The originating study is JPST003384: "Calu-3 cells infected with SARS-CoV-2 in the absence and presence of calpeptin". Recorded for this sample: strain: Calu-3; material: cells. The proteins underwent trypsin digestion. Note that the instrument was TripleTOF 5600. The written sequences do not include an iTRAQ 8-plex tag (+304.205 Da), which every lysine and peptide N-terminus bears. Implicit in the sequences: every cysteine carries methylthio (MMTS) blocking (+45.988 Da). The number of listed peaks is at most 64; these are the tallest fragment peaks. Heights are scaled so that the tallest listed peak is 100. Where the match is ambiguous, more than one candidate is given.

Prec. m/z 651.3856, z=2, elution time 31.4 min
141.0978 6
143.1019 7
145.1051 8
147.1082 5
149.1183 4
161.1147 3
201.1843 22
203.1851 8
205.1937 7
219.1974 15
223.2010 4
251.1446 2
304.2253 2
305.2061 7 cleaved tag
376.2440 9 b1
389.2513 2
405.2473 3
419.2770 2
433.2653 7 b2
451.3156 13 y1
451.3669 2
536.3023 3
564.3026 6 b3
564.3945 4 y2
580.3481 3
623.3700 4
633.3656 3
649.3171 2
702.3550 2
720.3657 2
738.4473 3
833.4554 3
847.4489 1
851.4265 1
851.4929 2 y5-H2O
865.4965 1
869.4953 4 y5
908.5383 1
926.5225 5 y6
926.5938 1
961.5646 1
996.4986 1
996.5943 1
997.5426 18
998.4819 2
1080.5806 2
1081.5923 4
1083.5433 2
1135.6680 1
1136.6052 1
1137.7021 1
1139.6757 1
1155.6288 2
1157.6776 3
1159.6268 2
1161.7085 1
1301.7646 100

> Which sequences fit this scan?
AGMSSLK 0.98

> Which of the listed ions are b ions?
b1, b2 and b3.

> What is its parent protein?
T-complex protein 1 subunit zeta (CCT6A, P40227), residues 524 to 530 (other genes whose proteins hold it: 1).

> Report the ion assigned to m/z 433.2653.
It is b2 at m/z 433.2653: the first 2 residues (AG), charge 1+.

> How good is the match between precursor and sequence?
The m/z should be 651.3890 in theory, so the error is -5.2 ppm.